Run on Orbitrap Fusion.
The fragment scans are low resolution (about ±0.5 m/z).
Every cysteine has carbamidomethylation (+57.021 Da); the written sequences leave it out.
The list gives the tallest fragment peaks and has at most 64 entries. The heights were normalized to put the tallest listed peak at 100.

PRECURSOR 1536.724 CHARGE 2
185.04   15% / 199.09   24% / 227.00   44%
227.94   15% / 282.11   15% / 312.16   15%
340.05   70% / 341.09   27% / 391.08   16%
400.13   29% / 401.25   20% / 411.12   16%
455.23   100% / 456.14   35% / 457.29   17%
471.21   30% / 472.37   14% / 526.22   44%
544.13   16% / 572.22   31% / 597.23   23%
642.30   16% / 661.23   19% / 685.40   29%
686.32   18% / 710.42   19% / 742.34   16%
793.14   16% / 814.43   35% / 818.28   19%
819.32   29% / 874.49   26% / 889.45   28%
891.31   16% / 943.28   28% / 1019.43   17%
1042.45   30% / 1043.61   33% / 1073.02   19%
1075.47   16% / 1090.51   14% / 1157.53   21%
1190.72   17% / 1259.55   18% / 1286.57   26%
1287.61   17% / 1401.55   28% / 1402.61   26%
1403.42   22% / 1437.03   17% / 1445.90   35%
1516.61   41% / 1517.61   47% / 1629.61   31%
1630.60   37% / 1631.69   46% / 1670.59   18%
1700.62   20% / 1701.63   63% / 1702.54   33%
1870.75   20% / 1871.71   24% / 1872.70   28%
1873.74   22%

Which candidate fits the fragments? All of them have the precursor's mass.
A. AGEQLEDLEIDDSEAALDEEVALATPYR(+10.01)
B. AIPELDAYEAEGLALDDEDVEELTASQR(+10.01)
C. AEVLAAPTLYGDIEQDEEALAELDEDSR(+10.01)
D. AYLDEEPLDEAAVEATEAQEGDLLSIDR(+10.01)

Best fit: B
Matched b and y ions stand at 2 for A, 20 for B, 5 for C and 2 for D.

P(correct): 0.99
Peak labels: 185.04 -> y1 or b2, 282.11 -> b3, 400.13 -> y3, 411.12 -> b4, 471.21 -> y4, 572.22 -> y5, 685.40 -> y6, 710.42 -> b7, 814.43 -> y7, 943.28 -> y8, 1042.45 -> y9, 1157.53 -> y10, 1259.55 -> b12, 1286.57 -> y11, 1287.61 -> y11 13C, 1401.55 -> y12, 1402.61 -> y12 13C, 1516.61 -> y13, 1517.61 -> y13 13C, 1629.61 -> y14, 1630.60 -> y14 13C, 1700.62 -> y15, 1870.75 -> y17, 1871.71 -> y17 13C